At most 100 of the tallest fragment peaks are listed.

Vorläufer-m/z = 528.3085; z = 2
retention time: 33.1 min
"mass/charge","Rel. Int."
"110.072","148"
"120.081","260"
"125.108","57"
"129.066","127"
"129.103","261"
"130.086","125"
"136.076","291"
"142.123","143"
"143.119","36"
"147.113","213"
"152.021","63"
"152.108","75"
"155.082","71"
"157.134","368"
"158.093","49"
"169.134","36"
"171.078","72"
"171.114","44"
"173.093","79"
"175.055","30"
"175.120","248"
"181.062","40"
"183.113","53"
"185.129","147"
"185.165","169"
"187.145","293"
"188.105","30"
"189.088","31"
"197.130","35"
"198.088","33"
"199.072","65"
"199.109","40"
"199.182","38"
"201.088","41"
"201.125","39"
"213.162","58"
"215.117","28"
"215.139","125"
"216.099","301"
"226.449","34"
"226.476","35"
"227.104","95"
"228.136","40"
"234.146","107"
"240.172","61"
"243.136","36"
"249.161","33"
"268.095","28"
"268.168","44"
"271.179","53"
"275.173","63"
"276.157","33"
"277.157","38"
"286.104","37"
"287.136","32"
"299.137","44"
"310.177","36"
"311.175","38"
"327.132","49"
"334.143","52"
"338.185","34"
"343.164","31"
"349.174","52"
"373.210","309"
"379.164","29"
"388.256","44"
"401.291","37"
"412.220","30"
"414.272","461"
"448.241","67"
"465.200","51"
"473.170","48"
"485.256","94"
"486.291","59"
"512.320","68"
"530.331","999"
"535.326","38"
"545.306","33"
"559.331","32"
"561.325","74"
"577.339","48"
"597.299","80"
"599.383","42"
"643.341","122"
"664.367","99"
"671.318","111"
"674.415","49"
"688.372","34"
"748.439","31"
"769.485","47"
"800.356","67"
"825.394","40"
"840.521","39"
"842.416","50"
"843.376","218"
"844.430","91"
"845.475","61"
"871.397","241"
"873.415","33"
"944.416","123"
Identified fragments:
* 129.103 = y1-H2O
* 130.086 = y1-NH3
* 147.113 = y1
* 188.105 = a2
* 198.088 = b2-H2O
* 199.072 = b2-NH3
* 216.099 = b2
* 276.157 = y2
* 287.136 = b3
* 327.132 = b4-NH3
* 373.210 = y3
* 486.291 = y4
* 599.383 = y5
* 769.485 = y7
* 840.521 = y8
Leading candidate: TNAGILLPEK, 0.90
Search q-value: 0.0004
Order not fixed by the main ion series: T1-N2, G4-I5

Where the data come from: Protein digestion was performed with trypsin. Fragmentation used: HCD.